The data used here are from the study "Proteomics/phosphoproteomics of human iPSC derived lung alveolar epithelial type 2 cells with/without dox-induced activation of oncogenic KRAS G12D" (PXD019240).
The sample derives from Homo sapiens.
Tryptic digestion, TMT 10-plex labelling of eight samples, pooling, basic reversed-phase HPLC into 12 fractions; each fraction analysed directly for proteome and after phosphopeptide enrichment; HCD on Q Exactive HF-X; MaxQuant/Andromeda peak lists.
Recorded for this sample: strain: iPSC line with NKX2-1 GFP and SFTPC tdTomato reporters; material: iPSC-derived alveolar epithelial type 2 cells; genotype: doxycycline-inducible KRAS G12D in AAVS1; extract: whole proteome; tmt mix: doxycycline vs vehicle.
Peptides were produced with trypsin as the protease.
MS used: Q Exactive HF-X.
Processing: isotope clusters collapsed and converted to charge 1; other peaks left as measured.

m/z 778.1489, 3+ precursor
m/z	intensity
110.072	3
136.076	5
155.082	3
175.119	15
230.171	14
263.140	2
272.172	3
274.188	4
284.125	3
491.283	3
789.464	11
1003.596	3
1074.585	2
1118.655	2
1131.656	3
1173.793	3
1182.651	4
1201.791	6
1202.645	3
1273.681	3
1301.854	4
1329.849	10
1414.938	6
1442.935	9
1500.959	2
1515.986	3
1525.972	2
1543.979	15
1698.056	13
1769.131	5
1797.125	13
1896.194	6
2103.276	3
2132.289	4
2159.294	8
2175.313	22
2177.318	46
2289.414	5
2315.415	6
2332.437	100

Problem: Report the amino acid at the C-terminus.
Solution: Arginine [R].

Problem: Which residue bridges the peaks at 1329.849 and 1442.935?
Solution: Observed difference: 113.086. Matching residue: leucine or isoleucine (L/I). Residue mass: 113.084.

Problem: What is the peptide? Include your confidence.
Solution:
#1 [TMT6plex]-K[TMT6plex]K[TMT6plex]QEQLTPGVVYVR [secure, 99%]

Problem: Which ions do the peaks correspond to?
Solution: {"immonium Y": 136.076, "y_1": 175.119, "intact tag": 230.171, "y_2": 274.188, "y_7": 789.464, "y_9": 1003.596, "y_10": 1131.656, "a_4": 1173.793, "b_4": 1201.791, "a_5": 1301.854, "b_5": 1329.849, "a_6": 1414.938, "b_6": 1442.935, "a_7": 1515.986, "b_7-18": 1525.972, "b_7": 1543.979, "b_9": 1698.056, "a_10": 1769.131, "b_10": 1797.125, "b_11": 1896.194, "precursor": 2332.437}

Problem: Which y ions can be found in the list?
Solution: y1, y2, y7, y9 and y10.

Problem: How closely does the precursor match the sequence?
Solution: We calculate m/z 778.1488, so the error is +0.1 ppm.